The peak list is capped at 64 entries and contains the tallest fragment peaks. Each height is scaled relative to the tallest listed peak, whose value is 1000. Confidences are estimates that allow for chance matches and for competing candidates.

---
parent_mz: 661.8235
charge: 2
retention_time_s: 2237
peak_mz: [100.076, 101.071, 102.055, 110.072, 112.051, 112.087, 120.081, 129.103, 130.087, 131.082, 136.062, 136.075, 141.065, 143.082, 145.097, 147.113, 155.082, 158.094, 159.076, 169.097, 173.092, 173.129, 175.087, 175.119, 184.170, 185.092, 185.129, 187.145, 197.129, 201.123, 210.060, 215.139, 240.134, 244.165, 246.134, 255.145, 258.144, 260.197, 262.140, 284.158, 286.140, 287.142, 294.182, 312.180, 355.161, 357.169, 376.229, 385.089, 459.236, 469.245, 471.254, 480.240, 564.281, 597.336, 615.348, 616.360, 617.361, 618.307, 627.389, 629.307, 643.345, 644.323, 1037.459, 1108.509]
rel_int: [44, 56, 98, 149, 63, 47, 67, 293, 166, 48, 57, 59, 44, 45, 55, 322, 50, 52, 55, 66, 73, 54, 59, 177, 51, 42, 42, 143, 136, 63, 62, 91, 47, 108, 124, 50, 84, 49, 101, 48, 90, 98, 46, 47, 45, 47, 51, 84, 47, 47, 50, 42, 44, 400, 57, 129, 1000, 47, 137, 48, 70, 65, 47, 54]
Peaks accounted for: {"y(1)+": 147.113, "y(2)+": 294.182, "y(4)+": 480.240, "y(9)+": 1037.459, "y(10)+": 1108.509, "b(2)+": 215.139, "y(1)-H2O+": 129.103, "y(1)-NH3+": 130.087, "b(2)-H2O+": 197.129, "b(5)-H2O+": 469.245, "a(2)+": 187.145, "Q immonium": 101.071, "F immonium": 120.081}
Peptide candidates:
- LTANSNNQDAFK | strong, 90%
Formula: C55H87N17O21; Matched intensity: 24%; Bonds covered: 5 of 11; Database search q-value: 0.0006; Protein: Protein simr-1 (simr-1, O01477); Protein positions: 643-654; Observed mass: 1321.632 Da; Order not shown by the fragments: L1-T2, N4-Q8, D9-A10

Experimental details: Organisms in this study: Caenorhabditis elegans and Homo sapiens. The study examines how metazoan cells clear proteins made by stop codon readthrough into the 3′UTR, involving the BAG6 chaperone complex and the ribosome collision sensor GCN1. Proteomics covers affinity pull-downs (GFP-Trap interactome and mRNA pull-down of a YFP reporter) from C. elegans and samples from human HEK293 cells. The protease used was trypsin. Instrument: Q Exactive HF; fragmentation: HCD.